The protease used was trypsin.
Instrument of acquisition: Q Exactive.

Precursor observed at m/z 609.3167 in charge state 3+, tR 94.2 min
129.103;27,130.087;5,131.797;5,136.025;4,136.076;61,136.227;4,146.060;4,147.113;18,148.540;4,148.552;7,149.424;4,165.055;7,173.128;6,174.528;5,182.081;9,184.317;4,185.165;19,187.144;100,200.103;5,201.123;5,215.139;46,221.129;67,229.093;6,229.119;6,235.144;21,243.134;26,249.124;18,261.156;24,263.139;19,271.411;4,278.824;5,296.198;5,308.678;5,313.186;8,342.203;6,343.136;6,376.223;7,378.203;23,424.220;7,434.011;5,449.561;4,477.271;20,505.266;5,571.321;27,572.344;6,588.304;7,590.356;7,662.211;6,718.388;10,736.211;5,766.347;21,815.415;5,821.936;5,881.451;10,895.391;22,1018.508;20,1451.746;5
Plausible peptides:
1. TLYVIEVLENNNYNK	99%
Elemental formula: C82H128N20O27 | Bonds covered: 9 of 14 | Measured neutral mass: 1824.928 Da | Order not shown by the fragments: T1-L2, E6-L8
Ions assigned:
129.103;27 [y1-H2O+],130.087;5 [y1-NH3+],131.797;5 [?],136.025;4 [?],136.076;61 [Imm-Y],136.227;4 [?],146.060;4 [?],147.113;18 [y1+],148.540;4 [?],148.552;7 [?],149.424;4 [?],165.055;7 [?],173.128;6 [?],174.528;5 [?],182.081;9 [?],184.317;4 [?],185.165;19 [?],187.144;100 [a2+],200.103;5 [?],201.123;5 [EV-CO internal],215.139;46 [b2+],221.129;67 [?],229.093;6 [NN internal],229.119;6 [EV internal],235.144;21 [YV-CO internal],243.134;26 [IE internal],249.124;18 [?],261.156;24 [y2+],263.139;19 [YV internal],271.411;4 [?],278.824;5 [?],296.198;5 [?],308.678;5 [?],313.186;8 [?],342.203;6 [VIE internal],343.136;6 [NNN internal],376.223;7 [LYV internal],378.203;23 [b3+],424.220;7 [y3+],434.011;5 [?],449.561;4 [?],477.271;20 [b4+],505.266;5 [YVIE internal],571.321;27 [?],572.344;6 [b5-H2O+],588.304;7 [?],590.356;7 [b5+],662.211;6 [?],718.388;10 [?],736.211;5 [?],766.347;21 [y6+],815.415;5 [?],821.936;5 [?],881.451;10 [?],895.391;22 [y7+],1018.508;20 [?],1451.746;5 [?]